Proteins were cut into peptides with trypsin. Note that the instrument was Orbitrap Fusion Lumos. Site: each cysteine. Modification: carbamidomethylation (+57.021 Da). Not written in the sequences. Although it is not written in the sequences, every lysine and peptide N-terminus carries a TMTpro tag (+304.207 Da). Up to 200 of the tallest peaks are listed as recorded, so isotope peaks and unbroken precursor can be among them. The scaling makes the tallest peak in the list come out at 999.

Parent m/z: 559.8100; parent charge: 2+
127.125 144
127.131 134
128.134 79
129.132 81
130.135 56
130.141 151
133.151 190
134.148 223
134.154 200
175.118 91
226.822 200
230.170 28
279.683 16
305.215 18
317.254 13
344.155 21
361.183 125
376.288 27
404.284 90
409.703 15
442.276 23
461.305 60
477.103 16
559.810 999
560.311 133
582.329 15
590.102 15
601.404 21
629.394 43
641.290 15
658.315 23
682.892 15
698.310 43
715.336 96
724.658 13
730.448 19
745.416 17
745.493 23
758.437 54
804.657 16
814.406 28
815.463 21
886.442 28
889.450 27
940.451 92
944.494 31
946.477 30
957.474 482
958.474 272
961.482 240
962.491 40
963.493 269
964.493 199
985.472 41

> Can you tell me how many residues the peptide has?
The peptide is 8 residues long.

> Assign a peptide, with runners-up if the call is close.
VGPAEGER (confident)

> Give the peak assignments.
reporter ion at 127.125; reporter ion at 127.131; reporter ion at 128.134; reporter ion at 129.132; reporter ion at 130.135; reporter ion at 130.141; reporter ion at 133.151; reporter ion at 134.148; reporter ion at 134.154; y1 at 175.118; cleaved tag at 305.215; y3-NH3 at 344.155; y3 at 361.183; a1 at 376.288; b1 at 404.284; b2 at 461.305; prec(2+) at 559.810; prec(2+) iso1 at 560.311; a4 at 601.404; b4 at 629.394; y6-NH3 at 641.290; y6 at 658.315; y7-NH3 at 698.310; y7 at 715.336; b5 at 758.437; b6 at 815.463; b7 at 944.494